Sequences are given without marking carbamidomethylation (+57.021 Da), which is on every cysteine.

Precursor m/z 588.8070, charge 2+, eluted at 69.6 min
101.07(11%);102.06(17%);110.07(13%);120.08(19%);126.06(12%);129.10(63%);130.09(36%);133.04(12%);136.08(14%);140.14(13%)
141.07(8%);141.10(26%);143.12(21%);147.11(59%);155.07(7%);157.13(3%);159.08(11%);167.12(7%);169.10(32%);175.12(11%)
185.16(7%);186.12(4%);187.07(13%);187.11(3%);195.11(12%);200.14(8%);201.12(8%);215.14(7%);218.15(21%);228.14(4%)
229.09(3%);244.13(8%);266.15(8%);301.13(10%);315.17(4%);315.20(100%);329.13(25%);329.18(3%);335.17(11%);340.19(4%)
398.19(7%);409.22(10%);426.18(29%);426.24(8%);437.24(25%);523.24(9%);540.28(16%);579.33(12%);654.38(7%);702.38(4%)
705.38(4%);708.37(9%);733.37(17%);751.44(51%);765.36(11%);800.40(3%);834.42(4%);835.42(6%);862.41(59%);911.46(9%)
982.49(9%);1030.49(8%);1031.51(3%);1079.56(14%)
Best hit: PPACPPLEPAK (near certain)
Formula: C53H85N13O15S; Precursor error: -1.2 ppm; Matched intensity: 72%; Species: Homo sapiens; Termini: one end was not made by the enzyme
Annotation:
102.06: immonium E
129.10: y1-18
130.09: y1-17
133.04: immonium C(cam)
141.10: int. PA-28
147.11: y1
167.12: a2
169.10: int. PA
195.11: b2
200.14: y2-18
201.12: y2-17
218.15: y2
266.15: b3
315.20: y3
329.13: int. PAC
340.19: int. PLE
398.19: a4
426.18: b4
426.24: y4-18
437.24: int. PPLE
523.24: b5
540.28: y10^2
654.38: y6
705.38: a7
733.37: b7
751.44: y7
834.42: a8
862.41: b8
911.46: y8
982.49: y9
1030.49: b10
1079.56: y10

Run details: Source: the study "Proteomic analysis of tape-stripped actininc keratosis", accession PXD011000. Source species: Homo sapiens. Sample conditions: material: skin stratum corneum (tape strip); clinical group: actinic keratosis lesion. Digest: trypsin. Precursors were fragmented using HCD; instrument: Q Exactive.